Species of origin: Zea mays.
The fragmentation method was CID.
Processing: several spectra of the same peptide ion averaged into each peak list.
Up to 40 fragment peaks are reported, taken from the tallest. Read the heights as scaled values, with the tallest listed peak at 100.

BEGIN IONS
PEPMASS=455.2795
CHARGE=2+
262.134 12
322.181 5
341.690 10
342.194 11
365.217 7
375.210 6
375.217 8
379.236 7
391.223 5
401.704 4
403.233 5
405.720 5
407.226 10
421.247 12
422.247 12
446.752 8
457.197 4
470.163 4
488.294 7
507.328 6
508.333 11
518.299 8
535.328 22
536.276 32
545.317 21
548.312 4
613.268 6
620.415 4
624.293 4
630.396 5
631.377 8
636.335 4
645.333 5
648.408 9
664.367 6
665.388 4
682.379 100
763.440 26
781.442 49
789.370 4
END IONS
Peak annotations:
y2 262.134
y3 375.217
y4 488.294
y5 545.317
y6 682.379
y6^2 341.690
y7 781.442
y7^2 391.223
b3 365.217
b4 422.247
b5 535.328
b6 648.408
b7 763.440
y6-H2O 664.367
b5-NH3 518.299
b6-H2O 630.396
b6-NH3 631.377
a5 507.328
a6 620.415
precursor-NH3^2 446.752
internal IID 342.194
internal VHGI 407.226
internal HGII 421.247
Call: KVHGIIDK (confidence 99%)
Chemical formula: C41H72N12O11
Monoisotopic mass: 908.5444 Da
Bond coverage: 7 of 7
Order not shown by the fragments: none